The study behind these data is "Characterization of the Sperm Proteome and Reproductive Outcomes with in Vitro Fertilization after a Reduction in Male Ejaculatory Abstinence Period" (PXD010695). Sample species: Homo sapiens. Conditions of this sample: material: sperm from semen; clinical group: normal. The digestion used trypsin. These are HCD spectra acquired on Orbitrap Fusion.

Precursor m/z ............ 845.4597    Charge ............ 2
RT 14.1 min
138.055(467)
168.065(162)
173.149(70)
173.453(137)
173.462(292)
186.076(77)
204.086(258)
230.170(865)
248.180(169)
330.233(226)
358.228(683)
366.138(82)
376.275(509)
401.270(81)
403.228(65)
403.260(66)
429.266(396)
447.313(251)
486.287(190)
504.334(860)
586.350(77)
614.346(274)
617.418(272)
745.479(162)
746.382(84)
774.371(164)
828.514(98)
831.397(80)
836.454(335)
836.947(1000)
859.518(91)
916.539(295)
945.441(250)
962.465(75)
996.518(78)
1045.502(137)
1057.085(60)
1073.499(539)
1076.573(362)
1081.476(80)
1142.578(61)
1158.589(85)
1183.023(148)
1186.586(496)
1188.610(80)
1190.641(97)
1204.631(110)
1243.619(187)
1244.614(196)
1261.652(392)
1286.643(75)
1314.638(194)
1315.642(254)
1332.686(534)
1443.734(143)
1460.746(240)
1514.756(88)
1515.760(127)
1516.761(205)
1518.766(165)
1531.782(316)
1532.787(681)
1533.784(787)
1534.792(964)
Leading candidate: [+229.1629]-QAGQC[+57.0215]GNQIGAK[+229.1629] (99%)
Mods: a TMT 6/10/11-plex tag on the N-terminus, carbamidomethylation on C5 and a TMT 6/10/11-plex tag on K12
Calculated mass: 1688.9034 Da
Explained intensity: 62%
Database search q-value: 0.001
Termini: one end was not made by the enzyme
Order not fixed by the main ion series: none
Fragment annotation: 230.17 is whole tag; 330.23 is a1; 358.23 is b1; 376.28 is y1; 401.27 is a2; 429.27 is b2; 447.31 is y2; 486.29 is b3; 504.33 is y3; 586.35 is a4; 614.35 is b4; 617.42 is y4; 745.48 is y5; 746.38 is a5; 774.37 is b5; 831.40 is b6; 836.45 is p-H2O^2; 836.95 is p-NH3^2; 859.52 is y6; 916.54 is y7; 945.44 is b7; 1045.50 is a8; 1073.50 is b8; 1076.57 is y8; 1158.59 is a9; 1186.59 is b9; 1204.63 is y9; 1244.61 is y10-NH3; 1261.65 is y10; 1286.64 is a11; 1314.64 is b11; 1315.64 is b11+i; 1332.69 is y11